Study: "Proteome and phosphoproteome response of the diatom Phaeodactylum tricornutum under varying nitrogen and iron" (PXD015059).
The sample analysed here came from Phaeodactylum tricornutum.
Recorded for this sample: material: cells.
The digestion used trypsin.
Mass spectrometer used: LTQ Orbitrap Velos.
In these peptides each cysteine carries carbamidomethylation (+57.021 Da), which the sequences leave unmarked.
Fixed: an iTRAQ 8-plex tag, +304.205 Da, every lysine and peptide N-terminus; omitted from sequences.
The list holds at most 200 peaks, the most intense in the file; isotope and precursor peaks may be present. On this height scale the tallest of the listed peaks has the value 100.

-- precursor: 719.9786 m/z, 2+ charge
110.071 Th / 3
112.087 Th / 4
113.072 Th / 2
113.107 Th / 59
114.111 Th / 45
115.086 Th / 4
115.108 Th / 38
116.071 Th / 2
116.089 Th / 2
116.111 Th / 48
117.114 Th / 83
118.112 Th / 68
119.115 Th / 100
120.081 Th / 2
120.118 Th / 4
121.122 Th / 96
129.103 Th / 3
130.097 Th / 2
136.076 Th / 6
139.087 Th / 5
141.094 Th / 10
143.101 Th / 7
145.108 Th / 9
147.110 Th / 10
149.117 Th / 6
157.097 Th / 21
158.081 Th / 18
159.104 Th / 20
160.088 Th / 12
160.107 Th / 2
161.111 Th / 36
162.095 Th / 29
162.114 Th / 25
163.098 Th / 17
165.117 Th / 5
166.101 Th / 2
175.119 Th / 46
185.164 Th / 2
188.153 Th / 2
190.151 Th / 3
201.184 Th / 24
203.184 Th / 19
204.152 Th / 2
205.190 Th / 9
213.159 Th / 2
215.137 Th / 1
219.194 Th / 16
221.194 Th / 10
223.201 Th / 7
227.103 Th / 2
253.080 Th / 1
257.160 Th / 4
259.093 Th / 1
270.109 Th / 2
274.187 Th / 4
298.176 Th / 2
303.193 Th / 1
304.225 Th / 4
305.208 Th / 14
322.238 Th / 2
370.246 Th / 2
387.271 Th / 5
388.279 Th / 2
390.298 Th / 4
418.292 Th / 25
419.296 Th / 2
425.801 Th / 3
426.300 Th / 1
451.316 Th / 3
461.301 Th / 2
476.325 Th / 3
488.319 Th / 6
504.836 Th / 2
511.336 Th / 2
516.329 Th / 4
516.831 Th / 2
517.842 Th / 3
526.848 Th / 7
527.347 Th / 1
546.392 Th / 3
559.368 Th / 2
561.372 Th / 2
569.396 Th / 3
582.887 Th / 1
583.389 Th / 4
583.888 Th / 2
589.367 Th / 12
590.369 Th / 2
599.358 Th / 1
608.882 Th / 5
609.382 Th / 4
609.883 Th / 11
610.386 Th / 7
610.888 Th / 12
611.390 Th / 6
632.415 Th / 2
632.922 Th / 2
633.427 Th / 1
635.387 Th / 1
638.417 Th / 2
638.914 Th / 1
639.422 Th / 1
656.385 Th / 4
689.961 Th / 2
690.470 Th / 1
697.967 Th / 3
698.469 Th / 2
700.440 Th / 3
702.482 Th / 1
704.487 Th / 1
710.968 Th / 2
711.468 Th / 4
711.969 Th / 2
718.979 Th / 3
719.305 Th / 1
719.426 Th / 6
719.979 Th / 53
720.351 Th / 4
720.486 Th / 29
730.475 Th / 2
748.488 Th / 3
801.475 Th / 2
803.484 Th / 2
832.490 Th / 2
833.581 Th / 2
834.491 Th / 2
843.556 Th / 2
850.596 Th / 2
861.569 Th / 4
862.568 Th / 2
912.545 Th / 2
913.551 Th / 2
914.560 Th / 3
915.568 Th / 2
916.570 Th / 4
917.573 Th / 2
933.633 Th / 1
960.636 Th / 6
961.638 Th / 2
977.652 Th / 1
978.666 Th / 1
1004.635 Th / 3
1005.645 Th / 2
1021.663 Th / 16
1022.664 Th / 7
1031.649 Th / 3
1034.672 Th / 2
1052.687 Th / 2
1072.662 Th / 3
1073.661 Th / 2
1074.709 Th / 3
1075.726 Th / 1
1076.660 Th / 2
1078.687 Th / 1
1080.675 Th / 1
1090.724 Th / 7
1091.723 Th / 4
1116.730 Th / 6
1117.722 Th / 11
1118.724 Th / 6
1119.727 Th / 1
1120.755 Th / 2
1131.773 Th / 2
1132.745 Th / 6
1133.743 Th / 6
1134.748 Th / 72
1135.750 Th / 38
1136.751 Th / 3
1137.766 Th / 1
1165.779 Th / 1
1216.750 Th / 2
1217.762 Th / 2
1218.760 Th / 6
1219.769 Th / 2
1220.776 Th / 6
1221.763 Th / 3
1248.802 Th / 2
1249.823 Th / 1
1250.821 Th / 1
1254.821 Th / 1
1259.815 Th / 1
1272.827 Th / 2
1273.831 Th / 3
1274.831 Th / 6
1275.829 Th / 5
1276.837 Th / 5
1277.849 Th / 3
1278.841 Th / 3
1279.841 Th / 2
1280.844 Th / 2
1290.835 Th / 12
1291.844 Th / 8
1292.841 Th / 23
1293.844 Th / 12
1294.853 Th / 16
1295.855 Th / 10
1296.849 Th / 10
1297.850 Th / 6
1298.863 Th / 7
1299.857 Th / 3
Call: IKTTLVR
ID confidence: high
Formula: C51[13C]14H119N17[15N]2O16
Precursor error: -4.6 ppm
Species: Phaeodactylum tricornutum
Marked peaks:
112.087: Imm-R-NH3
113.107: reporter
114.111: reporter
115.108: reporter
116.111: reporter
117.114: reporter
118.112: reporter
119.115: reporter
120.118: reporter
121.122: reporter
175.119: y1
257.160: y2-NH3
274.187: y2
370.246: y3-NH3
387.271: y3
390.298: a1
418.292: b1
419.296: b1+i
488.319: y4
511.336: y6²⁺
517.842: b4-H2O²⁺
526.848: b4²⁺
527.347: b4²⁺+i
583.389: b5²⁺
583.888: b5²⁺+i
589.367: y5
590.369: y5+i
632.922: b6²⁺
633.427: b6²⁺+i
710.968: precursor-H2O²⁺
711.468: precursor-NH3²⁺
711.969: precursor-NH3²⁺+i
719.979: precursor²⁺
720.486: precursor²⁺+i
850.596: b2
933.633: b3-H2O
1004.635: y6-NH3
1005.645: y6-NH3+i
1021.663: y6
1022.664: y6+i
1034.672: b4-H2O
1052.687: b4
1165.779: b5